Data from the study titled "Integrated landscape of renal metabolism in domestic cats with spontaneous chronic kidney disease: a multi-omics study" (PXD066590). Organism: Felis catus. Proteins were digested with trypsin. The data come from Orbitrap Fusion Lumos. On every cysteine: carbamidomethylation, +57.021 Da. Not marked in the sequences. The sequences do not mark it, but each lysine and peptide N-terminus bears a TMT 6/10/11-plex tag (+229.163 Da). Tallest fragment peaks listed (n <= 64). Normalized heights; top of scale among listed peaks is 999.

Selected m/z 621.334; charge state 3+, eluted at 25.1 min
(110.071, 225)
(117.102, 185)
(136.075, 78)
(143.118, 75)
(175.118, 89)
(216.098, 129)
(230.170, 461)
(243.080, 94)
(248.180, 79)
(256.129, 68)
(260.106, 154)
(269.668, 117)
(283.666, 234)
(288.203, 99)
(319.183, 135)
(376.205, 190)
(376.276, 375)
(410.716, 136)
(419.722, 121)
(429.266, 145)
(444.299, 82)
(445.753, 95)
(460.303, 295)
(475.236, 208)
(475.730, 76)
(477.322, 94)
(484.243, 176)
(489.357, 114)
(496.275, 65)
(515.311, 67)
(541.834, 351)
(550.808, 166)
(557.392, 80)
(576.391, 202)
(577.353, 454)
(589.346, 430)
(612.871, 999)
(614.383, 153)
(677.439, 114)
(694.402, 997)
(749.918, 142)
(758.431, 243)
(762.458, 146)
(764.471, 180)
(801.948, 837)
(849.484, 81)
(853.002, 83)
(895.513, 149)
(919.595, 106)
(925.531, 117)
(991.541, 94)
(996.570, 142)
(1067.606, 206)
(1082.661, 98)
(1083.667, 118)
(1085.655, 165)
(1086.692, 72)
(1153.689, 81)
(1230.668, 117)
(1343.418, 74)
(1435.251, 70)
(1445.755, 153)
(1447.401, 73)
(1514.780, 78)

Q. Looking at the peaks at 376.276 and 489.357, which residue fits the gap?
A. It works out to 113.081, which fits leucine or isoleucine (L/I) (residue mass 113.084).

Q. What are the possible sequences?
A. AGAHANSEMSTSLK [99%]

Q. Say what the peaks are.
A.
m/z 110.071: imm. H
m/z 230.170: tag ion
m/z 283.666: b4^2+
m/z 319.183: b5^2+
m/z 376.205: b6^2+
m/z 376.276: y1
m/z 410.716: b7-H2O^2+
m/z 419.722: b7^2+
m/z 429.266: b3
m/z 475.236: b8-H2O^2+
m/z 475.730: b8-NH3^2+
m/z 484.243: b8^2+
m/z 489.357: y2
m/z 576.391: y3
m/z 677.439: y4
m/z 764.471: y5
m/z 895.513: y6

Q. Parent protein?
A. Solute carrier family 23 member 1 (SLC23A1, A0ABI7ZQD3), residues 572 to 585.

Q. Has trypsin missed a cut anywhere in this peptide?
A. It has none.